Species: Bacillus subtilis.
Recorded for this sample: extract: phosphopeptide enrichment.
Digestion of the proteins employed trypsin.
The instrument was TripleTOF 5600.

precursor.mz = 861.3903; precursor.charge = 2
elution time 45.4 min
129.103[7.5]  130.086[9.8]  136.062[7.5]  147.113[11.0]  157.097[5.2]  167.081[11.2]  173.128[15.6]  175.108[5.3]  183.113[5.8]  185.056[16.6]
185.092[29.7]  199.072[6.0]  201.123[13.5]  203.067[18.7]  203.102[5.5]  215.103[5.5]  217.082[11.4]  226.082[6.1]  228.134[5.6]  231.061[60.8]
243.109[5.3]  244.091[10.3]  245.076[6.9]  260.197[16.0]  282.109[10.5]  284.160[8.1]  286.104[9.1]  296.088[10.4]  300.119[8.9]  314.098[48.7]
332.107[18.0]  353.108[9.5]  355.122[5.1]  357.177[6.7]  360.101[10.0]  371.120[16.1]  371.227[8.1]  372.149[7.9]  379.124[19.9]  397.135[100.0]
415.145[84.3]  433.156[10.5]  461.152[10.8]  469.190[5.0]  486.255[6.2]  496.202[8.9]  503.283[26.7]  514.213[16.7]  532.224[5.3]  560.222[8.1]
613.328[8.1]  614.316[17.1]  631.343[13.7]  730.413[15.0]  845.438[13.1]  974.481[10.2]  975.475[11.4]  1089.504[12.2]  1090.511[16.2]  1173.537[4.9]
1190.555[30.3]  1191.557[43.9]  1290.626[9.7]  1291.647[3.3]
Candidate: DDTTVTDEDVQNELK
Estimated confidence: 0.99
Modifications: none
Precursor error: +1.2 ppm
Bonds covered: 12 of 14
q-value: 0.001
Residues the ladder does not order: N12-E13
Fragment assignments: y1-H2O (129.103); y1-NH3 (130.086); y1 (147.113); int TV-CO (173.128); int TT-CO (175.108); int TV-H2O (183.113); int TT-H2O (185.092); int DT-H2O (199.072); int TV (201.123); a2 (203.067); int TT (203.102); int DV (215.103); int DT (217.082); int NE-H2O (226.082); int VQ (228.134); b2 (231.061); int QN (243.109); int NE (244.091); int DE (245.076); y2 (260.197); b3-H2O (314.098); b3 (332.107); int NEL (357.177); int DED (360.101); y3-H2O (371.227); int QNE (372.149); b4-H2O (415.145); b4 (433.156); int TDED (461.152); y4-NH3 (486.255); y4 (503.283); b5-H2O (514.213); b5 (532.224); y5-H2O (613.328); y5-NH3 (614.316); y5 (631.343); y6 (730.413); y7 (845.438); y8 (974.481); y9 (1089.504); y9 13C (1090.511); y10-NH3 (1173.537); y10 (1190.555); y10 13C (1191.557)